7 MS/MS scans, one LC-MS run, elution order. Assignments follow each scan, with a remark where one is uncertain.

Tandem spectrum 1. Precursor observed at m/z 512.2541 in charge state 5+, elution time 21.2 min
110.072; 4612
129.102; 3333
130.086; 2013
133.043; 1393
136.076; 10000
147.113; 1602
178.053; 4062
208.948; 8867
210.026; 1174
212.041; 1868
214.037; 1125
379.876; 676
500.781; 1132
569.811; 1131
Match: no peptide assigned

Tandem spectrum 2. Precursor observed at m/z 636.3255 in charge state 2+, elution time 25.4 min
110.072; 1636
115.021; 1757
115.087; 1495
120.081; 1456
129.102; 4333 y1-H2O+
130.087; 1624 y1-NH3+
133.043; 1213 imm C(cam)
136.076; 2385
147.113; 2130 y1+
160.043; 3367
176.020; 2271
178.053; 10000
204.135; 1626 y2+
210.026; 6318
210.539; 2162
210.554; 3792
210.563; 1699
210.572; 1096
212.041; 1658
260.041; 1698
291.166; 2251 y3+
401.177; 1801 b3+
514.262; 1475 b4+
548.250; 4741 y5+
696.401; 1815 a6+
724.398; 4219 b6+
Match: REDIPIPC(cam)SGK 0.99

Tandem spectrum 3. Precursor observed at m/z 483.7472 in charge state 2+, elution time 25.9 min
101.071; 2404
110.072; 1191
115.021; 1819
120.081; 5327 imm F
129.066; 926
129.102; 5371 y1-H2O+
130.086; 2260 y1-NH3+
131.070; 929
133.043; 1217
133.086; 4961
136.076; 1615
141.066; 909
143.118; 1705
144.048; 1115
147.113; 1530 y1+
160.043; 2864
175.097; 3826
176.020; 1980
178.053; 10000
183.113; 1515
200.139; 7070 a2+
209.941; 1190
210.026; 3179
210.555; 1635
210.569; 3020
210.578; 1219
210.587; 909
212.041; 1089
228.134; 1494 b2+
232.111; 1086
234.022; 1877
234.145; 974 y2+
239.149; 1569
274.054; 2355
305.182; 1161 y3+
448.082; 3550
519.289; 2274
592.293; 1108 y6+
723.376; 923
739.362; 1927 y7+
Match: NLFASEASK 0.85

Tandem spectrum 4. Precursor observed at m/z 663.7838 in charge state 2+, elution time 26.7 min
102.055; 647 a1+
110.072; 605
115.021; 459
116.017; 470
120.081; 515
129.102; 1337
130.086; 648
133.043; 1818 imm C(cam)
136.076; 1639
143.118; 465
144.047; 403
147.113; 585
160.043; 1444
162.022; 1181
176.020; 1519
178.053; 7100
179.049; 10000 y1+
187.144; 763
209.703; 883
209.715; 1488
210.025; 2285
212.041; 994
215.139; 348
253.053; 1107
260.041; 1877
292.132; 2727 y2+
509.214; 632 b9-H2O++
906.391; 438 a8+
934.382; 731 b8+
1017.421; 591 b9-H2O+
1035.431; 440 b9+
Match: EGC(cam)C(cam)RSLATLC(cam) 0.80

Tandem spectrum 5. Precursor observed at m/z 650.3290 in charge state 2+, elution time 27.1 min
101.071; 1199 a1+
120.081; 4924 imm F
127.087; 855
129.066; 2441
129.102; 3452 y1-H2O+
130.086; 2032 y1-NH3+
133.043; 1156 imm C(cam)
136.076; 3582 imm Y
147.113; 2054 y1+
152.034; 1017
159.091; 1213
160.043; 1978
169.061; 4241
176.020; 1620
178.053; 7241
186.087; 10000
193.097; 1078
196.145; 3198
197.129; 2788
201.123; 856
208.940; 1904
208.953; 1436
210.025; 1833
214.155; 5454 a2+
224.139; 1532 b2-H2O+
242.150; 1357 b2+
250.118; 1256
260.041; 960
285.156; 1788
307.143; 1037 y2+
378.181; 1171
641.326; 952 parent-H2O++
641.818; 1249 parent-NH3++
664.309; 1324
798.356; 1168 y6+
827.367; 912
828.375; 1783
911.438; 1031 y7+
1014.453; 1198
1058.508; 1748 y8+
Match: QIFIGRDYC(cam)K 0.90
Likely also present: GQVWYSQAC(cam)AK, 2+, precursor 649.30. Ions: 186.087 -> b2+, 285.156 -> b3+, 378.181 -> y3+, 664.309 -> y6+, 827.367 -> y7+

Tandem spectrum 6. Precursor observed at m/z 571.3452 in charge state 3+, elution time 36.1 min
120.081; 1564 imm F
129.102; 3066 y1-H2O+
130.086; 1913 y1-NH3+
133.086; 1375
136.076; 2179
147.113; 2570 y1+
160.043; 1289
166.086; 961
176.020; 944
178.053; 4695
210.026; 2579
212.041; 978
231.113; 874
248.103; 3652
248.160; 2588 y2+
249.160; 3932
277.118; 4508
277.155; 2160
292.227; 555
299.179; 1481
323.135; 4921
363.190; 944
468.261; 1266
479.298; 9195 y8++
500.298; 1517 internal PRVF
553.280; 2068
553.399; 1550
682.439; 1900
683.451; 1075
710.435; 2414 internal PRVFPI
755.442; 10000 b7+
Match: TGLLRVDPRVFPITK 0.60

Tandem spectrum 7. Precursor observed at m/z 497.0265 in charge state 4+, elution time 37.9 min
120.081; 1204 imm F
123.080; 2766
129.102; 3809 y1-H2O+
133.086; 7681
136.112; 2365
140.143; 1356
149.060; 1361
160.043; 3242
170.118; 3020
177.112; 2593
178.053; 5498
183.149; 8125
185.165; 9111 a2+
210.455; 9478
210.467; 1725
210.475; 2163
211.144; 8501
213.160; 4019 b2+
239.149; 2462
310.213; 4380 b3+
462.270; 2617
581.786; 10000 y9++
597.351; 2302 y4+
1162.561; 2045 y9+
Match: IVPLVSTIPDDTHFRFK 0.90

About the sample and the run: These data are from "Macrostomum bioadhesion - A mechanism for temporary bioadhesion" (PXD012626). The sample analysed here came from Macrostomum lignano. Cleavage enzyme: trypsin. How were the spectra acquired? On Q Exactive, using HCD.